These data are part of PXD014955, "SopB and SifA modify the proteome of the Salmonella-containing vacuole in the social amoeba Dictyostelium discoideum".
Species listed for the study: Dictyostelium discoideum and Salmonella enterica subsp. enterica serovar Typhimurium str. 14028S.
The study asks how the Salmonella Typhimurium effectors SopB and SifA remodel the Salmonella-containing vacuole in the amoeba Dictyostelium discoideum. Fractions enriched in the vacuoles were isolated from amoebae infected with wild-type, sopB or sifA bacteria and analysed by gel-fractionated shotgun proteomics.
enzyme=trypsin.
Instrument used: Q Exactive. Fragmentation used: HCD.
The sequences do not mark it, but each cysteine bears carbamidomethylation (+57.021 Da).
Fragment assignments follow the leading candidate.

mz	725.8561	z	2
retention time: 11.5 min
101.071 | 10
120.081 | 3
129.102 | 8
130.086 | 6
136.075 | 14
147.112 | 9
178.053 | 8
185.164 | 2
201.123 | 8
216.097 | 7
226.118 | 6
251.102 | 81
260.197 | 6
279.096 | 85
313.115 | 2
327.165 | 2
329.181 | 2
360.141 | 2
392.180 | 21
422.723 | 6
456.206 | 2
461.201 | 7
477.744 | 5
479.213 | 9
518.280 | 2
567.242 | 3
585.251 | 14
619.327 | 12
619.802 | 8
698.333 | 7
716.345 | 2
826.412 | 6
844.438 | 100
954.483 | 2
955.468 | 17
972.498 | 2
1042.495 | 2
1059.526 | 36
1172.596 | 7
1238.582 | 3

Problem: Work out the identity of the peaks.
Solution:
* 147.112 = y1 +K
* 260.197 = y2 +I
* 518.280 = y4 +EE
* 619.327 = y5 +T
* 844.438 = y7 +PQ
* 422.723 = y7²⁺
* 972.498 = y8 +Q
* 1059.526 = y9 +S
* 279.096 = b2 +DY
* 392.180 = b3 +L
* 479.213 = b4 +S
* 129.102 = y1-H2O
* 130.086 = y1-NH3
* 954.483 = y8-H2O
* 955.468 = y8-NH3
* 477.744 = y8-H2O²⁺
* 1042.495 = y9-NH3
* 461.201 = b4-H2O
* 251.102 = a2
* 201.123 = internal LS
* 216.097 = internal SQ
* 226.118 = internal QP
* 327.165 = internal PQT
* 329.181 = internal LSQ
* 360.141 = internal TEE
* 456.206 = internal PQTE
* 585.251 = internal PQTEE
* 698.333 = internal PQTEEI
* 101.071 = Q immonium
* 136.075 = Y immonium

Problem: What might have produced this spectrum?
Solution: DYLSQPQTEEIK (near certain, 99%)